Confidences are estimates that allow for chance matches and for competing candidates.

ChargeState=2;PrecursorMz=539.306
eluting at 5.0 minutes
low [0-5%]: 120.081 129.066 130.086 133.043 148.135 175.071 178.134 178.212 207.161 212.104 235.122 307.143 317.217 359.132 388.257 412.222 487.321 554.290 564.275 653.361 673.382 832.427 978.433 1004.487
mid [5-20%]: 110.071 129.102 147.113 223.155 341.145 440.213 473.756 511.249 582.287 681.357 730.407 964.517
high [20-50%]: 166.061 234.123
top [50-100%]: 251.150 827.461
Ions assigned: 110.071 immonium H, 129.102 y1-18, 130.086 y1-17, 147.113 y1, 212.104 int PGG, 223.155 a2, 251.150 b2, 317.217 y3, 341.145 int PGGE, 388.257 y4, 440.213 int PGGEV, 473.756 y10-18^2+, 487.321 y5, 511.249 int PGGEVA, 673.382 y7, 730.407 y8, 827.461 y9, 832.427 b9, 964.517 y10
Candidate: IHPGGEVAAVK
Probability: 0.99
Could also be: nothing close
PTMs: none
Calculated monoisotopic mass: 1076.5978 Da
Explained intensity: 67%
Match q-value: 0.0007
Neutral mass: 1076.597 Da
Residues the ladder does not order: G5-E6

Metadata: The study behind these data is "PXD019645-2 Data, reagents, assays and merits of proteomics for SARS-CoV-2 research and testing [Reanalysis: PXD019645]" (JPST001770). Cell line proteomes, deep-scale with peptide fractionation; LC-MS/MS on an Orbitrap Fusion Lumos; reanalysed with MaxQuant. Protease: trypsin. Mass spectrometer: Orbitrap Fusion Lumos.